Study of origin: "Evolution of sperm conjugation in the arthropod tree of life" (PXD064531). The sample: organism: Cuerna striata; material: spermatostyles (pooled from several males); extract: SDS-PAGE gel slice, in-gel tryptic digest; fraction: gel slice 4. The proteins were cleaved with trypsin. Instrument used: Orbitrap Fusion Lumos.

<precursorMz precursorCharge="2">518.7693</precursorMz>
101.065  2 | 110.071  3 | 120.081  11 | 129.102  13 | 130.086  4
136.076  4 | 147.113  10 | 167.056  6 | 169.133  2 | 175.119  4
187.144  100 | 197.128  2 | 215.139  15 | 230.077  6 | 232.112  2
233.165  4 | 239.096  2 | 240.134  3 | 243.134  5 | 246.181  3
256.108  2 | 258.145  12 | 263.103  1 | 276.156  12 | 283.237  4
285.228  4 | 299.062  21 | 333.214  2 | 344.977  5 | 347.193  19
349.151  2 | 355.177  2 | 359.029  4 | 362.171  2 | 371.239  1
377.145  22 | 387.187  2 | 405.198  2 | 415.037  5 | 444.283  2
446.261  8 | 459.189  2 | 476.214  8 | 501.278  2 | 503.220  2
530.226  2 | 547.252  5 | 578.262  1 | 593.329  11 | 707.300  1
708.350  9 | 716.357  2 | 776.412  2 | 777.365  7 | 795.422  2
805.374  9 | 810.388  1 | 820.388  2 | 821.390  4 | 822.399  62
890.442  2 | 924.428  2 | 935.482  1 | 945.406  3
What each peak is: 120.081 imm(F) | 129.102 y1-H2O | 130.086 y1-NH3 | 147.113 y1 | 187.144 a2 | 197.128 b2-H2O | 215.139 b2 | 230.077 internal-ND | 258.145 y2-H2O | 263.103 internal-DF | 276.156 y2 | 347.193 y3 | 362.171 internal-DFV | 377.145 internal-NDF | 446.261 y4 | 476.214 internal-NDFV | 593.329 y5 | 708.350 y6 | 805.374 y7-NH3 | 822.399 y7 | 935.482 y8
Ranked matches:
  TINDFVAEK: 99%
Mods: none
Formula: C46H73N11O16
Monoisotopic mass: 1035.5237 Da
Mass error: +0.4 ppm
Intensity explained: 71%
Backbone bonds with an ion: 8 of 8
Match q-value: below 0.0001
Neutral mass: 1035.524 Da